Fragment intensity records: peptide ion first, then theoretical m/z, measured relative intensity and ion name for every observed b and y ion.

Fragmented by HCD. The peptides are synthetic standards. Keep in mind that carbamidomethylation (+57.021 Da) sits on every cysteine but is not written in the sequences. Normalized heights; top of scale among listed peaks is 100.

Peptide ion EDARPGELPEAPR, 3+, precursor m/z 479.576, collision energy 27
(175.119) 1 <y1>
(272.172) 3 <y2>
(285.156) 91 <y5++>
(341.698) 3 <y6++>
(343.209) 16 <y3>
(378.170) 2 <b7++>
(434.712) 4 <b8++>
(472.251) 21 <y4>
(483.256) 2 <y9++>
(561.307) 2 <y10++>
(569.304) 100 <y5>
(596.825) 9 <y11++>
(654.339) 5 <y12++>
(682.388) 2 <y6>
(755.332) 28 <b7>
(868.416) 16 <b8>

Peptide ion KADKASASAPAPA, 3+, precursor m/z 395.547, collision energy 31
(187.108) 100 <y2>
(200.139) 1 <b2>
(315.166) 3 <b3>
(336.687) 2 <b7++>
(380.203) 2 <b8++>
(415.722) 10 <b9++>
(443.261) 2 <b4>
(464.248) 17 <b10++>
(499.767) 6 <b11++>
(514.298) 2 <b5>
(601.330) 1 <b6>
(672.367) 4 <b7>
(759.400) 3 <b8>
(830.437) 24 <b9>

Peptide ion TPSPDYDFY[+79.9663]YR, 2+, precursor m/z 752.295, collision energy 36
(175.119) 87 <y1>
(199.108) 54 <b2>
(286.140) 14 <b3>
(581.212) 12 <y3>
(609.729) 45 <y8++>
(728.280) 91 <y4>
(843.307) 66 <y5>
(1006.371) 100 <y6>
(1121.398) 78 <y7>
(1218.450) 83 <y8>
(1305.482) 12 <y9>

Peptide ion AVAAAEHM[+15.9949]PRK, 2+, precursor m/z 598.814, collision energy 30
(171.113) 54 <b2>
(242.150) 48 <b3>
(313.187) 33 <b4>
(400.267) 39 <y3>
(478.243) 27 <y8++>
(513.267) 20 <b6>
(513.761) 100 <y9++>
(547.302) 20 <y4>
(563.295) 28 <y10++>
(650.326) 23 <b7>
(684.361) 35 <y5>
(813.404) 28 <y6>
(884.441) 31 <y7>
(955.478) 28 <y8>
(1026.515) 40 <y9>

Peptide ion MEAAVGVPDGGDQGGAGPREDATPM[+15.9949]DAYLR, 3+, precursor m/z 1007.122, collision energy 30
(175.119) 1 <y1>
(261.090) 9 <b2>
(332.127) 18 <b3>
(403.165) 14 <b4>
(502.233) 4 <b5>
(522.303) 11 <y4>
(559.254) 16 <b6>
(658.323) 8 <b7>
(896.918) 1 <y17++>
(960.947) 17 <y18++>
(1046.971) 1 <y20++>
(1053.503) 5 <y9>
(1075.482) 23 <y21++>
(1132.995) 4 <y22++>
(1181.522) 100 <y23++>
(1231.056) 4 <y24++>
(1259.567) 26 <y25++>
(1309.101) 6 <y26++>
(1344.620) 3 <y27++>

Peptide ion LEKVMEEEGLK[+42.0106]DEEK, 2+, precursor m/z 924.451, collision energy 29
(147.113) 9 <y1>
(243.134) 11 <b2>
(276.155) 11 <y2>
(371.229) 20 <b3>
(405.198) 9 <y3>
(470.297) 74 <b4>
(520.225) 23 <y4>
(601.338) 14 <b5>
(690.330) 24 <y5>
(730.380) 13 <b6>
(803.387) 80 <y13++>
(859.423) 9 <b7>
(860.436) 39 <y7>
(867.909) 14 <y14++>
(988.466) 6 <b8>
(989.479) 28 <y8>
(1045.487) 3 <b9>
(1118.521) 37 <y9>
(1158.571) 9 <b10>
(1247.564) 42 <y10>
(1328.677) 7 <b11>
(1378.604) 100 <y11>
(1443.704) 6 <b12>
(1477.673) 44 <y12>
(1572.746) 2 <b13>

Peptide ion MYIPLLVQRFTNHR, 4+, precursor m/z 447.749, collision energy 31
(175.119) 20 <y1>
(295.111) 25 <b2>
(353.193) 2 <y8+++>
(408.195) 10 <b3>
(415.723) 3 <y6++>
(460.933) 32 <y11+++>
(479.752) 31 <y7++>
(505.248) 8 <b4>
(529.286) 73 <y8++>
(585.828) 100 <y9++>
(618.332) 5 <b5>
(642.370) 50 <y10++>
(674.337) 6 <y5>
(690.897) 67 <y11++>
(731.416) 2 <b6>